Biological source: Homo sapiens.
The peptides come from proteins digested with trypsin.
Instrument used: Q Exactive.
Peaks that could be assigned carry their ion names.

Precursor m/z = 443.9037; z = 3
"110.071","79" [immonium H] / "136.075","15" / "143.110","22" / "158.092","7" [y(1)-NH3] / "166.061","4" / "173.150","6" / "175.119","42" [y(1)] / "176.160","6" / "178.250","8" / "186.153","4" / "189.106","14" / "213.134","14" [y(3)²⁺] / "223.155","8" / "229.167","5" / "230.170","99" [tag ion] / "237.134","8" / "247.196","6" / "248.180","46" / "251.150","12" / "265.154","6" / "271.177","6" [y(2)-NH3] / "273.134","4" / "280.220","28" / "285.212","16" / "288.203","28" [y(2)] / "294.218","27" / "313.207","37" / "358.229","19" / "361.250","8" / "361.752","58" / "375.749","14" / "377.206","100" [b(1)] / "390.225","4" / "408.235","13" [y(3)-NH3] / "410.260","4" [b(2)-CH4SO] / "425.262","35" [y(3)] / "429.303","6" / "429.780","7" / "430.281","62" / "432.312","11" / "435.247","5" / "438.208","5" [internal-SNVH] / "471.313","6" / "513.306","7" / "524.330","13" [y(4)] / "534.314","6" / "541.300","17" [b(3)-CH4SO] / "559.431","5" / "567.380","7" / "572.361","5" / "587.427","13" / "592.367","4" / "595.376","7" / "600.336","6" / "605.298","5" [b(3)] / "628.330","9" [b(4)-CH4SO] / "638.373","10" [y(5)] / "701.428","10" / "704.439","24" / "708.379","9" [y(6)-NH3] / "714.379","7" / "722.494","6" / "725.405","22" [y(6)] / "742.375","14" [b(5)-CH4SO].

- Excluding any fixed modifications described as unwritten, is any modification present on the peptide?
  Yes. Modification(s): a TMT 6/10/11-plex tag on the N-terminus and oxidation on M1.

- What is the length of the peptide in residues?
  It has 9 residues.

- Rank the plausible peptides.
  {"(tmt)-M(ox)PMSNVHLR": "confident"}